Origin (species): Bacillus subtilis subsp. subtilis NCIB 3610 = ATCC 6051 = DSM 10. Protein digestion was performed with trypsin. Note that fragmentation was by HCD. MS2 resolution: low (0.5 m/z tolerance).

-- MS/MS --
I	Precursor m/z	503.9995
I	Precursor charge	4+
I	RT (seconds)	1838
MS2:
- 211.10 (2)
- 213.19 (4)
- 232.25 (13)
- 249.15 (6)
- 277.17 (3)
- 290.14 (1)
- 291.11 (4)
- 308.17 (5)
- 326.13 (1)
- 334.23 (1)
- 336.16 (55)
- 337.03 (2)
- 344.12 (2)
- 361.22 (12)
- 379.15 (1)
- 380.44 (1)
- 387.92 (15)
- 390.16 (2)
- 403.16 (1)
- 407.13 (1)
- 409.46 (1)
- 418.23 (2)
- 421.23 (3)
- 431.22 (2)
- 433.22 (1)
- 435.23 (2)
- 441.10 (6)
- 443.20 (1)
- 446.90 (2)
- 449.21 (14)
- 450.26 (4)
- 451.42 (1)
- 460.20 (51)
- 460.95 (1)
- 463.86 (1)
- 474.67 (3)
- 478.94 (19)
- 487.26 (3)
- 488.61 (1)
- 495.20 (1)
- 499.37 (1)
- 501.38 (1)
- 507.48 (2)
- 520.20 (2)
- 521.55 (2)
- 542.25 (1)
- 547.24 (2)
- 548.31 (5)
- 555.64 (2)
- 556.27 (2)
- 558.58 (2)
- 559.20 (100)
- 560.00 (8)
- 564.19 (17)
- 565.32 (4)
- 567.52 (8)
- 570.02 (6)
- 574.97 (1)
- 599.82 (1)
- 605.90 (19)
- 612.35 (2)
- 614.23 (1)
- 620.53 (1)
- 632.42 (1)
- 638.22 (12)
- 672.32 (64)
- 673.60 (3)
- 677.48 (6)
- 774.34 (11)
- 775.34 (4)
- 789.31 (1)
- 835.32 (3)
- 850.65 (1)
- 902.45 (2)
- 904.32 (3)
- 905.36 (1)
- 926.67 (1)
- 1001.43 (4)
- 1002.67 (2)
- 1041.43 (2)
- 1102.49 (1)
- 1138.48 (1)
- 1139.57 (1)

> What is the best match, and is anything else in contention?
TPDGEFRDIAHPINSSTR
Confidence in the match: high, 95%

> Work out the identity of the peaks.
- y5, 564.19
- y6, 677.48
- y7, 774.34
- y7++, 387.92
- y17+++, 638.22
- b8++, 460.20
- y11++ or y16+++, 605.90
- y5 13C, 565.32